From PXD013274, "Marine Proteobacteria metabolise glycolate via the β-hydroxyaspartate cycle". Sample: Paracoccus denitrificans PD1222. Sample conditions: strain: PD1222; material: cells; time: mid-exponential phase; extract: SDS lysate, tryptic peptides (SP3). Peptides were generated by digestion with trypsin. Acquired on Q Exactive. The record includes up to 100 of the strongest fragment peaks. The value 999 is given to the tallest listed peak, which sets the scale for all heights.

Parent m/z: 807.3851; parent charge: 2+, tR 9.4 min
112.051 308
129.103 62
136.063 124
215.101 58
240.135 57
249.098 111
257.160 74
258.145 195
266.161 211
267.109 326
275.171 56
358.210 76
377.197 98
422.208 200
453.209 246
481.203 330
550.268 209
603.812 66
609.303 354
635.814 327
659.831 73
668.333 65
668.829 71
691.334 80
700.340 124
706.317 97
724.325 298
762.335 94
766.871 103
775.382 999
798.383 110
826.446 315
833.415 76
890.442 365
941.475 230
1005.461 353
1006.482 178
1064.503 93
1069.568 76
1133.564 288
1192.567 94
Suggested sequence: VDEHKDGPSVQM[Oxidation]QK, probability 0.99
Molecular formula: C66H108N20O25S
Theoretical neutral mass: 1612.7515 Da
Share of listed intensity explained: 86%
Bond coverage: 9 of 13
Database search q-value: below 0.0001
Organism: Paracoccus denitrificans
Measured neutral mass: 1612.756 Da
Residues whose order the peaks leave open: V1-D2, P8-V10, Q13-K14
Fragment assignments: [(129.103, "y1-H2O"), (215.101, "b2"), (249.098, "EH-H2O internal"), (257.160, "y2-H2O"), (258.145, "y2-NH3"), (266.161, "HK internal"), (267.109, "EH internal"), (275.171, "y2"), (358.210, "y3-CH4SO"), (422.208, "y3"), (453.209, "a4"), (481.203, "b4"), (550.268, "y4"), (603.812, "y11-CH4SO 2+"), (609.303, "b5"), (635.814, "y11 2+"), (668.333, "y12-CH4SO 2+"), (691.334, "y12-H2O 2+"), (700.340, "y12 2+"), (706.317, "b6-H2O"), (724.325, "b6"), (775.382, "parent-CH4SO 2+"), (798.383, "parent-H2O 2+"), (826.446, "y8-CH4SO"), (833.415, "y7"), (890.442, "y8"), (941.475, "y9-CH4SO"), (1005.461, "y9"), (1064.503, "b10"), (1069.568, "y10-CH4SO"), (1133.564, "y10"), (1192.567, "b11")]